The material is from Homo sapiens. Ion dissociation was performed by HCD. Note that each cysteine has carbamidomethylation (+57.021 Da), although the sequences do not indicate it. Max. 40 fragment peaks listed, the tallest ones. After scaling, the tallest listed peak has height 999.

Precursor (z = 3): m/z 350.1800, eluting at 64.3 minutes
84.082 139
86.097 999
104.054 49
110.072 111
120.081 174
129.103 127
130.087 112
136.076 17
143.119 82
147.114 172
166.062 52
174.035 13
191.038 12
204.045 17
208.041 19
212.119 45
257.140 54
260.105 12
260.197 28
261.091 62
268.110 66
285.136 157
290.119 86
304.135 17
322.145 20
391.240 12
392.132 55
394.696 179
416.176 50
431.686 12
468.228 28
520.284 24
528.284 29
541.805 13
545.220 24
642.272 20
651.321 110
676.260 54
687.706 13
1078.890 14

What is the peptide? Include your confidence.
IFHMEMLK
Est. probability: 90%

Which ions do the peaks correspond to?
84.08 immonium K-NH3, 86.10 immonium L/I, 104.05 immonium M, 110.07 immonium H, 120.08 immonium F, 129.10 y1-H2O, 130.09 y1-NH3, 147.11 y1, 257.14 internal FH-CO, 260.20 y2, 261.09 internal ME, 285.14 internal FH, 391.24 y3, 392.13 internal MEM, 394.70 y6++, 416.18 internal FHM, 468.23 y7++, 520.28 y4, 545.22 internal FHME, 651.32 y5